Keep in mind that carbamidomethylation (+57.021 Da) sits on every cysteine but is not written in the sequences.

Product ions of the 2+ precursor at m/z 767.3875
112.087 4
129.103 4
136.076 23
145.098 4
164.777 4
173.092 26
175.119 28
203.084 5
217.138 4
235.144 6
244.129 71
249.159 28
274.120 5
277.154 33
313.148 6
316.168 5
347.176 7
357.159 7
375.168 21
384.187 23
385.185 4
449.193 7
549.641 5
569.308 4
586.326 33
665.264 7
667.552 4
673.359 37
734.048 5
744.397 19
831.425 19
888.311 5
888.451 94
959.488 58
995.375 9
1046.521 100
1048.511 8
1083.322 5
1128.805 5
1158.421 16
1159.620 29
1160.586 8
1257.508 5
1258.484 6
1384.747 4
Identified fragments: 112.087 -> R-NH3 immonium; 145.098 -> a2; 173.092 -> b2; 175.119 -> y1; 203.084 -> int(AM); 244.129 -> b3; 274.120 -> int(AAM); 313.148 -> int(PSGA); 316.168 -> int(AML); 347.176 -> a4; 357.159 -> b4-H2O; 375.168 -> b4; 569.308 -> y6-NH3; 586.326 -> y6; 673.359 -> y7; 744.397 -> y8; 831.425 -> y9; 888.451 -> y10; 959.488 -> y11; 1046.521 -> y12
Peptide call: TAAMLSAGSASPSGAVR
How sure: confident, 99%
Chemical formula: C62H108N20O23S
Error: -0.8 ppm
Explained intensity: 68%
Backbone bonds with an ion: 11 of 16
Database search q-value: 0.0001
From protein: Threonylcarbamoyl-AMP synthase (TGGT1_294010, S7UIN8)
Residues: 807-823
Organism: Toxoplasma gondii
Residues whose order the peaks leave open: T1-A2, P12-V16

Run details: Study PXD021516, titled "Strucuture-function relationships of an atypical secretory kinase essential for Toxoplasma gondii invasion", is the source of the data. Organism(s): Toxoplasma gondii GT1. The digestion used trypsin. Instrument = Q Exactive Plus.